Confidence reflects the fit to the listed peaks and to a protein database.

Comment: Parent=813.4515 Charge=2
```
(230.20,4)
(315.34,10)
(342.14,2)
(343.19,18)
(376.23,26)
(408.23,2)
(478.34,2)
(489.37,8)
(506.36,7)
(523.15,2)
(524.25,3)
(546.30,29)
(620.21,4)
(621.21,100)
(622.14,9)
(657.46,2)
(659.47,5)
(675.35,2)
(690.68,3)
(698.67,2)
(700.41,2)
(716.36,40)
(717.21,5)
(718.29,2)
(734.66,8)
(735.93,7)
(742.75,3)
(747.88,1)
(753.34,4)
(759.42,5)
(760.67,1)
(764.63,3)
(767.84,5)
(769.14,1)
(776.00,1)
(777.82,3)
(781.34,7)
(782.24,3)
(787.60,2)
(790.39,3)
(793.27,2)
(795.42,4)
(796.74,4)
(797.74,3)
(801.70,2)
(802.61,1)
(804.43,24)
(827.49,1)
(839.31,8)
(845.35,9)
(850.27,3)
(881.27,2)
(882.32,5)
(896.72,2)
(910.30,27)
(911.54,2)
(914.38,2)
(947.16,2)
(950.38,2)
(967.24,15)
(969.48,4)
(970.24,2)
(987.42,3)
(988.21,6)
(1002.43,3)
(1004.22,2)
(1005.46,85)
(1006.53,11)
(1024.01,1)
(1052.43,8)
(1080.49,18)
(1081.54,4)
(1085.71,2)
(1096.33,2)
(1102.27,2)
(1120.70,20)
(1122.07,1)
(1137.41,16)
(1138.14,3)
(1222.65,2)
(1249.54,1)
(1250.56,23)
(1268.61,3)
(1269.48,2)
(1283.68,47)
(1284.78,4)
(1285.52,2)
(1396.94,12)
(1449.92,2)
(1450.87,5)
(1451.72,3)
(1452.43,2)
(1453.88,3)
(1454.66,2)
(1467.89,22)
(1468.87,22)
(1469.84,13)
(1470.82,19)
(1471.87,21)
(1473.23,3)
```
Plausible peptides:
* [+229.1629]-IYDC[+57.0215]EGLGLK[+229.1629] 0.99
PTMs: a TMT 6/10/11-plex tag on the N-terminus, carbamidomethylation on C4 and a TMT 6/10/11-plex tag on K10
Molecular formula: C67[13C]8H122N14[15N]2O21S
Calculated monoisotopic mass: 1624.8900 Da
Error: -1.0 ppm
Share of listed intensity explained: 68%
Backbone bonds with an ion: 9 of 9
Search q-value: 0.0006
Organism: Mus musculus
Measured neutral mass: 1624.888 Da
Peak identities: 315.34 is a1, 343.19 is b1, 376.23 is y1, 478.34 is a2, 489.37 is y2, 506.36 is b2, 546.30 is y3, 621.21 is b3, 622.14 is b3 13C, 659.47 is y4, 716.36 is y5, 717.21 is y5 13C, 753.34 is a4, 781.34 is b4, 782.24 is b4 13C, 804.43 is prec-H2O 2+, 845.35 is y6, 882.32 is a5, 910.30 is b5, 967.24 is b6, 987.42 is y7-H2O, 1005.46 is y7, 1006.53 is y7 13C, 1052.43 is a7, 1080.49 is b7, 1081.54 is b7 13C, 1120.70 is y8, 1137.41 is b8, 1222.65 is a9, 1250.56 is b9, 1283.68 is y9, 1284.78 is y9 13C

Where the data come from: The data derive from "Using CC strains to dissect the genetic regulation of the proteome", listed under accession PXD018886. The analysed material came from Mus musculus. Liver lysed in urea/EPPS, reduced, alkylated, Lys-C/trypsin digested, TMT11plex labelled with pooled reference channel, basic pH reversed-phase fractionation (12 of 24 fractions), nanoLC on Accucore C18, Orbitrap Fusion Lumos SPS-MS3. Recorded for this sample: material: liver; strain: Collaborative Cross inbred strains (mixed); mixed: 10 Collaborative Cross mice of both sexes plus pooled reference channel. The protease here was trypsin. Acquired on Orbitrap Fusion Lumos with CID. Fragments were measured at unit resolution, so match them within 0.5 m/z.